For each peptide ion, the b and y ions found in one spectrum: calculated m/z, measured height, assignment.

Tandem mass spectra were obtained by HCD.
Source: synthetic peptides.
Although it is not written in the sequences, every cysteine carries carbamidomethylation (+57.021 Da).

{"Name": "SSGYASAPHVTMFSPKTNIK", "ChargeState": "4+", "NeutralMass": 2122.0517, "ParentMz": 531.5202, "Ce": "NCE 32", "mz_array": [147.1128, 175.0713, 232.0928, 260.1969, 350.7213, 374.2398, 394.2372, 395.1561, 467.7715, 468.2552, 475.2875, 500.6061, 524.2852, 533.2917, 553.2958, 576.9749, 583.8156, 603.3824, 631.3293, 633.3497, 650.3365, 700.4352, 701.8792, 750.4056, 785.9241, 787.4672, 829.4402, 864.9587, 934.5356, 946.4904, 1065.5762, 1166.6238, 1265.6923, 1402.7511, 1499.8040], "intensity_array": [201, 467, 58, 49, 225, 57, 98, 28, 31, 199, 113, 689, 103, 26, 197, 383, 99, 63, 110, 144, 100, 361, 253, 1000, 177, 198, 460, 590, 171, 23, 99, 351, 145, 30, 18], "label": ["y1", "b2", "b3", "y2", "y6++", "y3", "y7++", "b4", "y8++", "y12+++", "y4", "y13+++", "y14+++", "y9++", "y15+++", "y16+++", "y10++", "y5", "y17+++", "y11++", "y18+++", "y6", "y12++", "y13++", "y14++", "y7", "y15++", "y16++", "y8", "y17++", "y9", "y10", "y11", "y12", "y13"]}

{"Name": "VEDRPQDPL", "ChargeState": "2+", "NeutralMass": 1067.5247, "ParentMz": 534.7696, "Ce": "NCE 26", "mz_array": [132.1019, 229.1183, 229.1547, 344.1452, 344.1816, 363.1825, 420.6960, 469.2223, 472.2402, 485.2354, 500.2463, 569.2930, 597.2991, 725.3577, 840.3846, 937.4374, 969.4636], "intensity_array": [7, 127, 671, 10, 91, 5, 105, 89, 4, 7, 73, 37, 6, 178, 1000, 28, 141], "label": ["y1", "b2", "y2", "b3", "y3", "b6++", "b7++", "b8++", "y4", "y8++", "b4", "y5", "b5", "b6", "b7", "b8", "y8"]}

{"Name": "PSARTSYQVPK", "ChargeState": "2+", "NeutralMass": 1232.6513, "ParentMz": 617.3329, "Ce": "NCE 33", "mz_array": [147.1128, 244.1656, 343.2340, 412.2303, 446.2196, 495.7538, 763.3734, 822.4356, 891.4319, 990.5003], "intensity_array": [168, 1000, 49, 33, 317, 39, 119, 25, 589, 773], "label": ["y1", "y2", "y3", "b4", "b8++", "b9++", "b7", "y7", "b8", "b9"]}

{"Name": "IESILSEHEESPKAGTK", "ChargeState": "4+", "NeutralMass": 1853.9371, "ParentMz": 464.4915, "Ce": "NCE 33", "mz_array": [147.1128, 201.1271, 243.1339, 248.1605, 301.1870, 305.1819, 330.1660, 344.7030, 361.8525, 376.2191, 409.2243, 433.8773, 443.2500, 471.5721, 473.7456, 504.3140, 509.2667, 538.2774, 542.2751, 570.2845, 601.3668, 606.7964, 650.3124, 688.3988, 706.8544, 763.3965, 806.9125, 817.4414, 946.4840, 1083.5430, 1299.6176], "intensity_array": [85, 239, 253, 33, 42, 88, 58, 45, 18, 127, 14, 41, 14, 147, 23, 22, 31, 29, 451, 28, 116, 116, 750, 98, 1000, 98, 42, 113, 134, 25, 10], "label": ["y1", "y6+++", "b2", "y2", "y6++", "y3", "b3", "y7++", "y10+++", "y4", "y8++", "y12+++", "b4", "y13+++", "y9++", "y5", "y14+++", "y15+++", "y10++", "b16+++", "y6", "y11++", "y12++", "y7", "y13++", "y14++", "y15++", "y8", "y9", "y10", "y12"]}

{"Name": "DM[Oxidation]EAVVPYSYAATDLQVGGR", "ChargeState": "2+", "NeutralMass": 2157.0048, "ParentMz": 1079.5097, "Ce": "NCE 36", "mz_array": [175.1190, 232.1404, 263.0696, 289.1619, 388.2303, 392.1122, 463.1493, 516.2889, 562.2177, 629.3729, 744.3999, 845.4476, 916.4847, 987.5218, 1150.5851, 1237.6172, 1400.6804, 1497.7333, 1596.8016, 1695.8701], "intensity_array": [75, 19, 441, 57, 59, 484, 597, 40, 166, 469, 54, 42, 61, 110, 61, 110, 41, 1000, 172, 40], "label": ["y1", "y2", "b2", "y3", "y4", "b3", "b4", "y5", "b5", "y6", "y7", "y8", "y9", "y10", "y11", "y12", "y13", "y14", "y15", "y16"]}